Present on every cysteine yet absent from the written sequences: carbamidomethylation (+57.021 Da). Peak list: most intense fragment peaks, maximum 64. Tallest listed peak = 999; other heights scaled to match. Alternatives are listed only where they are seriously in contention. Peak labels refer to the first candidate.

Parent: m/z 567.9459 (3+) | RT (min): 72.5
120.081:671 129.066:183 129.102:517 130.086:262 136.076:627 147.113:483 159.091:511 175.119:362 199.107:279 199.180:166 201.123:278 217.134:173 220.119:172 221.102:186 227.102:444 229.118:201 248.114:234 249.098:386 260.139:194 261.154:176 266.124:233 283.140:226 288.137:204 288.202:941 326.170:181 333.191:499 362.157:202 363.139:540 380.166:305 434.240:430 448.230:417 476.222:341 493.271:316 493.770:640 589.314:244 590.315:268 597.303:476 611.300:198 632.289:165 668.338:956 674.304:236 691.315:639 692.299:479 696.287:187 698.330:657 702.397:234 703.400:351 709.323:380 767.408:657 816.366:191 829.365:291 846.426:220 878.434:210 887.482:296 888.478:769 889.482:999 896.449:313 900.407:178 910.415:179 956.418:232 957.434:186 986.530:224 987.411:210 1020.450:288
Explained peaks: 147.113 is y(1) +K; 333.191 is y(2) +W; 434.240 is y(3) +T; 597.303 is y(4) +Y; 668.338 is y(5) +A; 767.408 is y(6) +V; 896.449 is y(7) +E; 266.124 is b(2) +QH; 380.166 is b(3) +N; 709.323 is b(6) +ITD; 129.102 is y(1)-H2O; 130.086 is y(1)-NH3; 878.434 is y(7)-H2O; 248.114 is b(2)-H2O; 249.098 is b(2)-NH3; 362.157 is b(3)-H2O; 363.139 is b(3)-NH3; 476.222 is b(4)-NH3; 691.315 is b(6)-H2O; 692.299 is b(6)-NH3; 199.107 is internal PE-CO; 201.123 is internal EV-CO; 227.102 is internal PE; 229.118 is internal EV; 326.170 is internal PEV; 136.076 is imm Y; 159.091 is imm W
Peptide: QHNITDPEVAYTWK (almost certain, 99%)
Calculated mass: 1700.8158 Da
Share of listed intensity explained: 48%
Precursor neutral mass: 1700.816 Da
Order not fixed by the main ion series: Q1-H2, I4-D6

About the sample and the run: Sample species: Mytilus edulis. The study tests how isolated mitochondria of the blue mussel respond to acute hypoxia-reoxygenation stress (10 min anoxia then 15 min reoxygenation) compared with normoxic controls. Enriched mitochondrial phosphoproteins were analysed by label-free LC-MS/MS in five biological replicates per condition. Digestion enzyme: trypsin. Instrument = Q Exactive.